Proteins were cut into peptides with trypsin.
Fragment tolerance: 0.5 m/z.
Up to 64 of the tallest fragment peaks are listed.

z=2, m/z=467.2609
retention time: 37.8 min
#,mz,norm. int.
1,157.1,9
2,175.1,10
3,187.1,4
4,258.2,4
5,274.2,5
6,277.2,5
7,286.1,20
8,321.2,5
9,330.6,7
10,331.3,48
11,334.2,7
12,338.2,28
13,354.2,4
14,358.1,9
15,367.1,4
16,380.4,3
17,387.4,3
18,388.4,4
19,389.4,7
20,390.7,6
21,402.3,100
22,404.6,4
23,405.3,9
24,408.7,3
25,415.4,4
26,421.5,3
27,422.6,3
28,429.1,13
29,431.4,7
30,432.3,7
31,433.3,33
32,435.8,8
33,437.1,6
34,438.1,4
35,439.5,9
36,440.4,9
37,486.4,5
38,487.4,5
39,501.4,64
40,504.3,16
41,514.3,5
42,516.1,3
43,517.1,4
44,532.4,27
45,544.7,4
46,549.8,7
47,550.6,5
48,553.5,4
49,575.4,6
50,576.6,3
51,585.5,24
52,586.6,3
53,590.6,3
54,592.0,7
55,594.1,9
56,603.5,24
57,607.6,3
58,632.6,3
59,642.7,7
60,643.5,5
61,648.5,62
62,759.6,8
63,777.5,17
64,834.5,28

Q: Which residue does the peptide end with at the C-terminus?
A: That is arginine (R).

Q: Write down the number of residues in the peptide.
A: Peptide length = 9 residues.

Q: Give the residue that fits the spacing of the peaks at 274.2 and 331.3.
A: Taking the difference yields 57.1, in agreement with glycine (G), residue mass 57.0.

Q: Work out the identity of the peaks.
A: y1 +R at 175.1 | y2 +V at 274.2 | y3 +G at 331.3 | y4 +A at 402.3 | y5 +V at 501.4 | y6 +F at 648.5 | y7 +E at 777.5 | y8 +G at 834.5 | b3 +VGE at 286.1 | b4 +F at 433.3 | b5 +V at 532.4 | b6 +A at 603.5 | b4-H2O at 415.4 | b5-H2O at 514.3 | b6-H2O at 585.5 | a3 at 258.2 | a4 at 405.3 | a5 at 504.3 | a6 at 575.4 | b6-H2O+i at 586.6

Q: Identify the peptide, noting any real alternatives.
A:
1) VGEFVAGVR: 99%

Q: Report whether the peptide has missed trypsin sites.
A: None were missed.